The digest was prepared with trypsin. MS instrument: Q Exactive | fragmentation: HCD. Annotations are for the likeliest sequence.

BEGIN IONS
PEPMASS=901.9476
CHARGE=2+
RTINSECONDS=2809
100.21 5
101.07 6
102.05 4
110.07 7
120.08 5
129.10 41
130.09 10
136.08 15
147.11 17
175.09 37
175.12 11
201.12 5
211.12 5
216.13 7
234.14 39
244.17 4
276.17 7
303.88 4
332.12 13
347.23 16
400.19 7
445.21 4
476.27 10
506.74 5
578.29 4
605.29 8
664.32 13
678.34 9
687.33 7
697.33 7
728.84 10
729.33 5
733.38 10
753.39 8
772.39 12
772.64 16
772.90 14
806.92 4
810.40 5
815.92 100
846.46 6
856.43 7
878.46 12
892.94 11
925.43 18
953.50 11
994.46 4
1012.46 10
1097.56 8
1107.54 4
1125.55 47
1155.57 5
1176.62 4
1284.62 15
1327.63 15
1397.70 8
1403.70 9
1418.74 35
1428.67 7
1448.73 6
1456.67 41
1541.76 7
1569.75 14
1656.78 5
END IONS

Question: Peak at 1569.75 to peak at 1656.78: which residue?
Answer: The spacing comes out at 87.03. That corresponds to serine (S), residue mass 87.03.

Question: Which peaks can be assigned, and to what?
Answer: y1 147.11 | y2 234.14 | y3 347.23 | y4 476.27 | y5 678.34 | y7 878.46 | y12 1403.70 | y14^2 815.92 | b4 400.19 | b7 697.33 | b8 810.40 | b9 925.43 | b10 1012.46 | b10^2 506.74 | b11 1125.55 | b12 1327.63 | b12^2 664.32 | b13 1456.67 | b13^2 728.84 | b14 1569.75 | b15 1656.78 | y1-H2O 129.10 | y1-NH3 130.09 | y2-H2O 216.13 | y14-H2O^2 806.92 | b10-H2O 994.46 | b11-H2O 1107.54 | a11 1097.56 | a13 1428.67 | a14 1541.76 | p-H2O^2 892.94 | int SL 201.12 | int W(ox)E 332.12 | int LW(ox)E 445.21 | imm(E) 102.05

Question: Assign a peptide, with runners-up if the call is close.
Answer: {"GDARPAEIDSLW(ox)EISK": "90%"}